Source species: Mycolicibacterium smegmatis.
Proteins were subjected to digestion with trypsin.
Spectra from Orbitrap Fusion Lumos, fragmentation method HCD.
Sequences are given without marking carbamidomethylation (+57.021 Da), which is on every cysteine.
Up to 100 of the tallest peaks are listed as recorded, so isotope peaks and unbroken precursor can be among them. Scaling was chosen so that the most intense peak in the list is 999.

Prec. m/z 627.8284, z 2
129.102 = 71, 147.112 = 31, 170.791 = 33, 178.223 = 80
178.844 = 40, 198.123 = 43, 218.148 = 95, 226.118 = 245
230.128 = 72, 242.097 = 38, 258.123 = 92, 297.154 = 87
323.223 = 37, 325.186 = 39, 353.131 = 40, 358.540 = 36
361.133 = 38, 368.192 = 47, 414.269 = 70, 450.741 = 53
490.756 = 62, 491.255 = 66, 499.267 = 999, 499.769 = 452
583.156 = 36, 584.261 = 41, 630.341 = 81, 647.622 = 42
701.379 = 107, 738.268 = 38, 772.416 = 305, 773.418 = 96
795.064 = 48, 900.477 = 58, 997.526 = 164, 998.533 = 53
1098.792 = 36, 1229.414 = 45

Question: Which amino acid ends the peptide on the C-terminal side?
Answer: Lysine, symbol K.

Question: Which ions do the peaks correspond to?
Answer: [(129.102, "y1-H2O"), (147.112, "y1"), (198.123, "internal PQ-CO"), (218.148, "y2"), (226.118, "internal PQ"), (230.128, "a2"), (258.123, "b2"), (297.154, "internal APQ"), (368.192, "internal APQA"), (414.269, "y4"), (450.741, "y9 2+"), (490.756, "y10-NH3 2+"), (491.255, "y10-NH3 2+ 13C"), (499.267, "y10 2+"), (499.769, "y10 2+ 13C"), (584.261, "internal PQAASE"), (630.341, "y6"), (701.379, "y7"), (772.416, "y8"), (773.418, "y8 13C"), (900.477, "y9"), (997.526, "y10"), (998.533, "y10 13C")]

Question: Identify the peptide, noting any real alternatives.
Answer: WAPQAASEPVAK
Probability: 99%

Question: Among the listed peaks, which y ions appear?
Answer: y1, y2, y4, y6, y7, y8, y9 and y10.

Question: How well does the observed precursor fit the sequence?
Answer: The mass error is +1.4 ppm, as the calculated m/z is 627.8275.

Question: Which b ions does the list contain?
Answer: b2.